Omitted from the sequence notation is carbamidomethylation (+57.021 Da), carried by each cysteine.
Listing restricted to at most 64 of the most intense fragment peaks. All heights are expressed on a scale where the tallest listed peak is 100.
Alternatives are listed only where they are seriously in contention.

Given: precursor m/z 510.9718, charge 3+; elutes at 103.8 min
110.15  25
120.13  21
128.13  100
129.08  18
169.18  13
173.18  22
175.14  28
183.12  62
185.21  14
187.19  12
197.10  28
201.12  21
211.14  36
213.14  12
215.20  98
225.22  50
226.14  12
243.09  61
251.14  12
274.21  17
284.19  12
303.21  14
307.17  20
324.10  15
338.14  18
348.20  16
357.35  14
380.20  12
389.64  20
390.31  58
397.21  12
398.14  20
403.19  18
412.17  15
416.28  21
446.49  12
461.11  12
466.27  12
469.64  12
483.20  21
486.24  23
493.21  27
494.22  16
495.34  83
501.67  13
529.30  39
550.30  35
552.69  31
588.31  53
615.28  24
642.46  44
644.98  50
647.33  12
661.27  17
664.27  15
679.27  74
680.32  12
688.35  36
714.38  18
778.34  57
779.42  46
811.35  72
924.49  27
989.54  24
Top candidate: (+42.01)-ISLADPLHLILGAR, more likely than not or (+42.01)-ISLADPLHLIIGAR, less likely
Leucine and isoleucine cannot be told apart here.
Observed mass: 1529.894 Da
Explained peaks (first sequence): 110.15 Imm-H | 128.13 a1 | 175.14 y1 | 215.20 a2 | 243.09 b2 | 303.21 y3 | 338.14 b3-18 | 390.31 y7^2 | 416.28 y4 | 495.34 y9^2 | 501.67 b9^2 | 529.30 y5 | 552.69 y10^2 | 588.31 y11^2 | 642.46 y6 | 644.98 y12^2 | 688.35 y13^2 | 989.54 y9

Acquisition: Proteolysis: trypsin. Measurements were performed with Orbitrap Fusion Lumos as the instrument. The fragment scans are low resolution (about ±0.5 m/z).